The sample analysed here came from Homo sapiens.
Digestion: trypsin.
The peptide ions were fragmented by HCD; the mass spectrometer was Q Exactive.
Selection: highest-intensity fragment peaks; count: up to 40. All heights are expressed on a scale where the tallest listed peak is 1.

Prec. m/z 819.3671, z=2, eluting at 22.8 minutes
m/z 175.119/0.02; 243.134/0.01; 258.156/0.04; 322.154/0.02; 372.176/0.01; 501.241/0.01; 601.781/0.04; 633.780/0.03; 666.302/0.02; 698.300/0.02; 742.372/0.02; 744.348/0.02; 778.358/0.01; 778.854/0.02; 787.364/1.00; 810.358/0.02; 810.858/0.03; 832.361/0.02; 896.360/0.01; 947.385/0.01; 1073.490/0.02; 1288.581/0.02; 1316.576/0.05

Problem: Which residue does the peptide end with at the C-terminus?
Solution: Arginine (R).

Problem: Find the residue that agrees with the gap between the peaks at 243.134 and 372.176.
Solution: Difference 129.042, in line with glutamate (E) (residue mass 129.043).

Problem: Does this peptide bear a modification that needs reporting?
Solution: Yes, the peptide bears oxidation on M12.

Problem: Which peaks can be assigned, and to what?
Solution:
175.119: y1
322.154: y2
896.360: y7
633.780: y10²⁺
698.300: y11²⁺
243.134: b2
372.176: b3
742.372: b6
1073.490: b9
1316.576: b11
258.156: y2-CH4SO
501.241: y4-CH4SO
832.361: y7-CH4SO
947.385: y8-CH4SO
601.781: y10-CH4SO²⁺
666.302: y11-CH4SO²⁺
1288.581: a11
787.364: parent-CH4SO²⁺
810.358: parent-H2O²⁺
810.858: parent-NH3²⁺

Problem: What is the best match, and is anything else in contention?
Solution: IEEVRDAMENEM(ox)R (99%)

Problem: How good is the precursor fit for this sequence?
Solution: By calculation the m/z is 819.3665, which means an error of +0.7 ppm.

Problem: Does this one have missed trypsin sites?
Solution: Yes: after R5 (1 in all).